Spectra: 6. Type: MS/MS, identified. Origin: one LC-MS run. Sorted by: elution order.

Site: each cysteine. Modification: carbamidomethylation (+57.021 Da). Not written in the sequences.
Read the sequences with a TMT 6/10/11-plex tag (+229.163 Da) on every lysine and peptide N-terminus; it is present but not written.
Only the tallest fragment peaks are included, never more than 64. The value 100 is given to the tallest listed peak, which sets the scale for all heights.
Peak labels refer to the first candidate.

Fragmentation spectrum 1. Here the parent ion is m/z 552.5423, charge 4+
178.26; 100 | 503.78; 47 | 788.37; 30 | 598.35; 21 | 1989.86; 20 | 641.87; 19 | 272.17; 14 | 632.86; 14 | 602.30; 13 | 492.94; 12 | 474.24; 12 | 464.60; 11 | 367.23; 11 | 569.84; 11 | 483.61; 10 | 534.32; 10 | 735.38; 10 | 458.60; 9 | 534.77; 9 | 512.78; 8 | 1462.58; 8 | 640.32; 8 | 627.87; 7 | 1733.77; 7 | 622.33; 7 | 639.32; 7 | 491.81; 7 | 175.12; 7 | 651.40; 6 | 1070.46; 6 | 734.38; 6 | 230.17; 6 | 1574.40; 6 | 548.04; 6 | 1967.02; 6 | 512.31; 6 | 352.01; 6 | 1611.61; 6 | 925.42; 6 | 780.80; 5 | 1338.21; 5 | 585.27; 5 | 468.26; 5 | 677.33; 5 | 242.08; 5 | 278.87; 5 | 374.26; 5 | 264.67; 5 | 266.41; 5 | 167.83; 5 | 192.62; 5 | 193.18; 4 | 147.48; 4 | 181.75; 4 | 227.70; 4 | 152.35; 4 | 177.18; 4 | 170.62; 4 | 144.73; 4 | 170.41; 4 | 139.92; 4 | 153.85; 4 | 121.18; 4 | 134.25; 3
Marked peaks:
y1 +R 175.12
y5 474.24
y6 +Q 602.30
y8 +GE 788.37
y9 +H 925.42
b6++ 534.32
b7++ +A 569.84
b8++ +G 598.35
b9++ +S 641.87
b11+++ +HG 492.94
y6-NH3 585.27
b9-H2O++ 632.86
parent-H2O++++ 548.04
intact tag 230.17
Assignment: KGQTHGAGSHGEQGGGQR
Probability: 99%
Alternative assignments: -
Modified residues: only the fixed ones
Formula: C84[13C]8H149N31[15N]2O30
Backbone bonds with an ion: 9 of 17

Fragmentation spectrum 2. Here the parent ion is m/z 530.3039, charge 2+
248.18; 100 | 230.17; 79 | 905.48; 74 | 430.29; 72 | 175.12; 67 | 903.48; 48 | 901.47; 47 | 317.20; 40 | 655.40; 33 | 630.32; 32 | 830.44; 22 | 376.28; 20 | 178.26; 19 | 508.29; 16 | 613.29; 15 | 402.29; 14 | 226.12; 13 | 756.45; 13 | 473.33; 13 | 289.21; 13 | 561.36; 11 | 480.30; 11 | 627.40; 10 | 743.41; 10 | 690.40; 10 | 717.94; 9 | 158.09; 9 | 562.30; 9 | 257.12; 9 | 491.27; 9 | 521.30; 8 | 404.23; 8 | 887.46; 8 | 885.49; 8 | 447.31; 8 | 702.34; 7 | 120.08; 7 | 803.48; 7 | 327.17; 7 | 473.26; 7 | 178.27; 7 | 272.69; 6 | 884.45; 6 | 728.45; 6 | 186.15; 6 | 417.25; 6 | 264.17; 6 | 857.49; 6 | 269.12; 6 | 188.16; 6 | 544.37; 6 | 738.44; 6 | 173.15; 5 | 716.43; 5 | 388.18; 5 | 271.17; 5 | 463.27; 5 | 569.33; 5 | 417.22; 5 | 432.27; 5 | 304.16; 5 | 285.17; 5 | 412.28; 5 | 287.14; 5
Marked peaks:
y1 +R 175.12
y2 +E 304.16
y5 +PQT 630.32
y6 +L 743.41
b1 +S 317.20
b2 +L 430.29
b4 +PQ 655.40
b5 +T 756.45
b6 +E 885.49
y1-NH3 158.09
y2-NH3 287.14
y3-NH3 388.18
y5-NH3 613.29
b2-H2O 412.28
b5-H2O 738.44
a1 289.21
a2 402.29
a4 627.40
a5 728.45
a6 857.49
parent-H2O++ 521.30
internal-PQT 327.17
intact tag 230.17
Assignment: SLPQTER
Probability: 99%
Alternative assignments: -
Modified residues: only the fixed ones
Formula: C42[13C]4H79N12[15N]O15
Backbone bonds with an ion: 5 of 6

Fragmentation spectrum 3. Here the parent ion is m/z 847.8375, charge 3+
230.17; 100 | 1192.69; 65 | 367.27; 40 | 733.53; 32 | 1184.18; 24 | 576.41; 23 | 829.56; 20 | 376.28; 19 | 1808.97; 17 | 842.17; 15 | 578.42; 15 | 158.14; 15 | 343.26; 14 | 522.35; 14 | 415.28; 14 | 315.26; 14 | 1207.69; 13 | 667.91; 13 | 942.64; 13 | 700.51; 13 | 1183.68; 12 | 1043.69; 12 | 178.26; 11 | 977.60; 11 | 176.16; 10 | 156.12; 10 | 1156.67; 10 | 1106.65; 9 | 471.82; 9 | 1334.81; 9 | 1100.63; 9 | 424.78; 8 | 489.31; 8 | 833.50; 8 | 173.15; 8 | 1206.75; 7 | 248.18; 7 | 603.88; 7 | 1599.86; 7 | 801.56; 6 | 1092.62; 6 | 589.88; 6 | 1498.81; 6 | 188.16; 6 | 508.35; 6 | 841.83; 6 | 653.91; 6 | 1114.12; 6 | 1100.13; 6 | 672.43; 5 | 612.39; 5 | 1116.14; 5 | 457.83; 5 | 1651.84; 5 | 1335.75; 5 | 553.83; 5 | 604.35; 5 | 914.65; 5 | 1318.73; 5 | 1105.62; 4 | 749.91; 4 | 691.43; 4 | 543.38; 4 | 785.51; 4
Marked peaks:
y1 +K 376.28
y2 +K 733.53
y2++ 367.27
y3++ +D 424.78
y4 +E 977.60
y4++ 489.31
y5 +E 1106.65
y5++ 553.83
y6 +T 1207.69
y6++ 604.35
y7 +Q 1335.75
y8 +Y 1498.81
y8++ 749.91
y9 +T 1599.86
y12++ +KEL 1100.13
b1 +I 343.26
b2 +K 700.51
b3 +E 829.56
b3++ 415.28
b4 +L 942.64
b4++ 471.82
b5 +T 1043.69
b5++ 522.35
b6 +Y 1206.75
b6++ 603.88
b7 +Q 1334.81
b7++ 667.91
b11 1808.97
y7-NH3 1318.73
a1 315.26
a3 801.56
a4 914.65
parent-H2O+++ 841.83
parent-NH3+++ 842.17
intact tag 230.17
y12++ iso1 1100.63
Assignment: IKELTYQTEEDKK
Probability: 99%
Alternative assignments: -
Modified residues: only the fixed ones
Formula: C103[13C]16H197N21[15N]4O34
Backbone bonds with an ion: 12 of 12

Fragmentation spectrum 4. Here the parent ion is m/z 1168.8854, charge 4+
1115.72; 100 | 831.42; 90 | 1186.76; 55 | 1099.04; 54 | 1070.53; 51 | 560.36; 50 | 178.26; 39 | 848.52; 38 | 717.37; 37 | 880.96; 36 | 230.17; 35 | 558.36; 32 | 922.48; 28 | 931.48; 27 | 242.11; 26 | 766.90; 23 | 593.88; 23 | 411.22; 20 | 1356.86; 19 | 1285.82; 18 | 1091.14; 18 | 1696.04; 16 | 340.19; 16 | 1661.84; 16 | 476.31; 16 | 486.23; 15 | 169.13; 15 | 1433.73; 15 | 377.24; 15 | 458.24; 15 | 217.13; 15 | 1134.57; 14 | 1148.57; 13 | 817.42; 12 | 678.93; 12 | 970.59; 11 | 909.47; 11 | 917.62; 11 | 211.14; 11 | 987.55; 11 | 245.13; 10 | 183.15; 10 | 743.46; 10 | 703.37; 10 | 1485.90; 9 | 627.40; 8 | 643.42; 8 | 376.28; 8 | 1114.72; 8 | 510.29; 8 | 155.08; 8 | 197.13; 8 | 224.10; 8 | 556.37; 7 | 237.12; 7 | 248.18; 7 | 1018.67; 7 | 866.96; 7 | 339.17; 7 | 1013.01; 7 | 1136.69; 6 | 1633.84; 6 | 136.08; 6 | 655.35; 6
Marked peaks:
y1 +K 376.28
y3 +PS 560.36
y4 +K 917.62
y5 +T 1018.67
y6 +P 1115.72
y6++ 558.36
y7 +A 1186.76
y7++ 593.88
y8 +V 1285.82
y8++ 643.42
y9 +A 1356.86
y9++ 678.93
y10 +E 1485.90
y10++ 743.46
y12 +PL 1696.04
y12++ 848.52
y14++ +PF 970.59
y17++ +PGS 1091.14
b1 +F 377.24
b2 +V 476.31
b6 987.55
b10 1433.73
b10++ 717.37
b11++ +V 766.90
b12 +E 1661.84
b12++ 831.42
b13++ +V 880.96
b14++ +T 931.48
b15++ +Y 1013.01
b16++ +D 1070.53
b17++ +G 1099.04
b18++ +V 1148.57
b14-H2O++ 922.48
a12 1633.84
internal-GP 155.08
internal-VP-CO 169.13
internal-PL-CO 183.15
internal-VP 197.13
internal-PL 211.14
internal-PF-CO 217.13
internal-PGS-H2O 224.10
internal-PGS 242.11
internal-PF 245.13
internal-PGSP 339.17
internal-PLE 340.19
internal-PLEA 411.22
internal-PGSPF 486.23
internal-PLEAV 510.29
internal-PTK 556.37
internal-APTK 627.40
internal-PFPLEA 655.35
Y immonium 136.08
intact tag 230.17
Assignment: FVPREEGPYEVEVTYDGVPVPGSPFPLEAVAPTKPSK
Probability: 99%
Alternative assignments: -
Modified residues: only the fixed ones
Formula: C209[13C]12H338N45[15N]3O62
Backbone bonds with an ion: 24 of 36

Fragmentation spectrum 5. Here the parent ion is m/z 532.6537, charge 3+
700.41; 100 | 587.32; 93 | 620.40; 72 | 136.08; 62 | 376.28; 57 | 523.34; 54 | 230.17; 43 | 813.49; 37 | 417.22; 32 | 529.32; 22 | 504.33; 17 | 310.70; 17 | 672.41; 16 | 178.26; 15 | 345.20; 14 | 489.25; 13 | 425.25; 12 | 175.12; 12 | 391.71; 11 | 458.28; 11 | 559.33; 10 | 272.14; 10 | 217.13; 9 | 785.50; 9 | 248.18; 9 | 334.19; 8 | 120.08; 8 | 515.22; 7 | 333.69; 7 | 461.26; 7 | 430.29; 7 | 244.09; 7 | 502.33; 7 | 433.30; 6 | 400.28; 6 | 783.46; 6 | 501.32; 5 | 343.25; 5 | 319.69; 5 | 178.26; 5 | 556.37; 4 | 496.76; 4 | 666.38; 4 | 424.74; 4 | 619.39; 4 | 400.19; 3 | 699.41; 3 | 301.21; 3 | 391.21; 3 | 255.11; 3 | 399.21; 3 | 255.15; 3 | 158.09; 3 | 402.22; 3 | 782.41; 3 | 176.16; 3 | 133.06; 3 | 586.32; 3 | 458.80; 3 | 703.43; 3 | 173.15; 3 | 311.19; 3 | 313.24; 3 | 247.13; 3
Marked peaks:
y1 +K 376.28
y2 +F 523.34
y3 +P 620.40
y3++ 310.70
y4 +Y 783.46
b1 +D 345.20
b2 +I 458.28
b3 +E 587.32
b4 +L 700.41
b5 +L 813.49
a2 430.29
a3 559.33
a4 672.41
a5 785.50
F immonium 120.08
Y immonium 136.08
intact tag 230.17
Assignment: DIELLYPFK
Probability: 99%
Alternative assignments: -
Modified residues: only the fixed ones
Formula: C72[13C]8H124N12[15N]2O19
Backbone bonds with an ion: 8 of 8

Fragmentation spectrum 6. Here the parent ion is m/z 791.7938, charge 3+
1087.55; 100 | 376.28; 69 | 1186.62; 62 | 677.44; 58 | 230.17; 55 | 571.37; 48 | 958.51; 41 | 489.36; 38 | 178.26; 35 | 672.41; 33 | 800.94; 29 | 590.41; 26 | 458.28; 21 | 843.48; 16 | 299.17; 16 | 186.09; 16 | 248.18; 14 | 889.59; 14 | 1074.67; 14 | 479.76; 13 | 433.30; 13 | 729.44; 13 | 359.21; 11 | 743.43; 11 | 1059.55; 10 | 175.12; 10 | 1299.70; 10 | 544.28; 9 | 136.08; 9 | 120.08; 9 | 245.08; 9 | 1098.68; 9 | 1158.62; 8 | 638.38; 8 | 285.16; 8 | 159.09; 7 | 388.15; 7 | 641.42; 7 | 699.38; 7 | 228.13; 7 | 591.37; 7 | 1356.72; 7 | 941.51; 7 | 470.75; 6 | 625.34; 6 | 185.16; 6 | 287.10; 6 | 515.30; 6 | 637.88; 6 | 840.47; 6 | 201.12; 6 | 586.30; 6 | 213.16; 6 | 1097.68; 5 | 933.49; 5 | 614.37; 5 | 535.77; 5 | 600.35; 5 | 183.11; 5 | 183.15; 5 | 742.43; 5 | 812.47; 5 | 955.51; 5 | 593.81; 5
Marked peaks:
y1 +K 376.28
y2 +L 489.36
y3 +T 590.41
y4 +S 677.44
y6 +VL 889.59
y8 +GQ 1074.67
b1 +E 359.21
b2 +V 458.28
b3 +L 571.37
b4 +T 672.41
b5 +G 729.44
b6 +N 843.48
b7 +D 958.51
b8 +E 1087.55
b9 +V 1186.62
b10 +I 1299.70
b11 +G 1356.72
a8 1059.55
a9 1158.62
internal-LS-H2O 183.11
internal-VL-CO 185.16
internal-GQ 186.09
internal-LS 201.12
internal-VL 213.16
internal-QV 228.13
internal-DE 245.08
internal-GQV 285.16
internal-GND 287.10
internal-IGQ 299.17
internal-TGND 388.15
intact tag 230.17
Assignment: EVLTGNDEVIGQVLSTLK
Probability: 99%
Alternative assignments: -
Modified residues: only the fixed ones
Formula: C99[13C]8H183N23[15N]2O34
Backbone bonds with an ion: 16 of 17

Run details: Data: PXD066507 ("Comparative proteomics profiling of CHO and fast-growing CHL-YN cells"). The material is from Cricetulus griseus. Sample details: tmt channels: CHO-K1-IgG cells, CHL-YN-IgG cells, lung tissue (triplicates); fraction: 12. The enzyme used for digestion was trypsin. Fragmentation by HCD; spectra measured on Orbitrap Fusion Lumos.